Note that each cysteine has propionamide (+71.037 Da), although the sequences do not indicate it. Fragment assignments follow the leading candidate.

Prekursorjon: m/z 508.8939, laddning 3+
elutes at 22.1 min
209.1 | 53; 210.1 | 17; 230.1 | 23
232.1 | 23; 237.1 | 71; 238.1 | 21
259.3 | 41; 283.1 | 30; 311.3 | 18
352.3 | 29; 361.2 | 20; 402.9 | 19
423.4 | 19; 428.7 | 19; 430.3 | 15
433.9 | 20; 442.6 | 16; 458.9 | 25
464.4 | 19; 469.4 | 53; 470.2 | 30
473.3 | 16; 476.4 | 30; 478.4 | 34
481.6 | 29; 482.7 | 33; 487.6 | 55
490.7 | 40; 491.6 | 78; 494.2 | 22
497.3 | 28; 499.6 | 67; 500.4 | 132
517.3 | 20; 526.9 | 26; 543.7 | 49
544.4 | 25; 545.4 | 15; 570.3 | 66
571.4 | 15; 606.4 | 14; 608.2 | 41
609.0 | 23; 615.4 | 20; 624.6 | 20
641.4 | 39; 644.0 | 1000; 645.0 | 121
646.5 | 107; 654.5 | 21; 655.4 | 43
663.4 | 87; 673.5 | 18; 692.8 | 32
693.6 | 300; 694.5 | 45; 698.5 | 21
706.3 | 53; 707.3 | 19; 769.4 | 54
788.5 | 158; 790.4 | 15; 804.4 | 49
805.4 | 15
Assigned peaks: y4 (570.3), y5 (641.4), y6 (804.4), y7++ (476.4), y8++ (526.9), y10++ (655.4), b8++ (478.4), y10-H2O++ (646.5), y4 M+1 (571.4), y6 M+1 (805.4)
Top candidate: SKEQTM(ox)YAYEMK
Confidence: probable
Theoretical neutral mass: 1523.6636 Da
Backbone bonds with an ion: 6 of 11
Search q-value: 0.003
Measured neutral mass: 1523.660 Da

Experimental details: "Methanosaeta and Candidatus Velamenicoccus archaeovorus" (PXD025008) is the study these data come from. The sample: run type: fraction series; organism: Methanosaeta and Candidatus Velamenicoccus archaeovorus (enrichment culture); material: cells; medium: methanogenic medium with limonene as carbon source; extract: 10 000 S pellet (10kS cells); fraction: gel slice 04. Digestion was done with trypsin. The instrument in this experiment was LTQ Orbitrap Velos; ions were fragmented by CID. The fragment scans are low resolution (about ±0.5 m/z).